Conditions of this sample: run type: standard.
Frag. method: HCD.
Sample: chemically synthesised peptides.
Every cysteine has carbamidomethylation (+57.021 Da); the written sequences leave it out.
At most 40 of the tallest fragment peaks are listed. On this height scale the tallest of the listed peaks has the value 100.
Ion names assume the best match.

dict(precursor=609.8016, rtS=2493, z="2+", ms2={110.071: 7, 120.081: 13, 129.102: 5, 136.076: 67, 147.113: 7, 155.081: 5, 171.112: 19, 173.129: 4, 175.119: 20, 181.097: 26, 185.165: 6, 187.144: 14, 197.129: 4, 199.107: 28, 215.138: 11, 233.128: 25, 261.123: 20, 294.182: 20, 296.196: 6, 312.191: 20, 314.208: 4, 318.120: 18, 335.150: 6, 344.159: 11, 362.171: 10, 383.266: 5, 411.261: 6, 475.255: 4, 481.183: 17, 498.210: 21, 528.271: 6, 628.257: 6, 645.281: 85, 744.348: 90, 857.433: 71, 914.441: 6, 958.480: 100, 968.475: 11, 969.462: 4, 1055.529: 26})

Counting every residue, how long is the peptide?
Residue count: 9.

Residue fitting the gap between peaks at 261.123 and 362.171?
The gap is 101.048, which matches threonine (T), residue mass 101.048.

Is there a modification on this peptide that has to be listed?
No, none to report.

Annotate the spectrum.
y1 175.12
y2 335.15
y3 498.21
y4 645.28
y5 744.35
y6 857.43
y7 958.48
y8 1055.53
y8^2 528.27
b2 261.12
b3 362.17
b4 475.26
y2-NH3 318.12
y3-NH3 481.18
y4-NH3 628.26
b3-H2O 344.16
a2 233.13
internal PT-CO 171.11
internal PT-H2O 181.10
internal TL-CO 187.14
internal TL-H2O 197.13
internal PT 199.11
internal TL 215.14
internal PTL-H2O 294.18
internal TLV-H2O 296.20
internal PTL 312.19
internal TLV 314.21
internal PTLV 411.26
imm. F 120.08
imm. Y 136.08

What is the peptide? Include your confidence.
YPTLVFYCR, probability 99%

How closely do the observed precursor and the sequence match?
m/z (calc) = 609.8024; error = -1.4 ppm.

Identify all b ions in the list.
b2, b3 and b4.

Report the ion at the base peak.
m/z 958.480 = y7; the last 7 residues (TLVFYCR), charge 1+.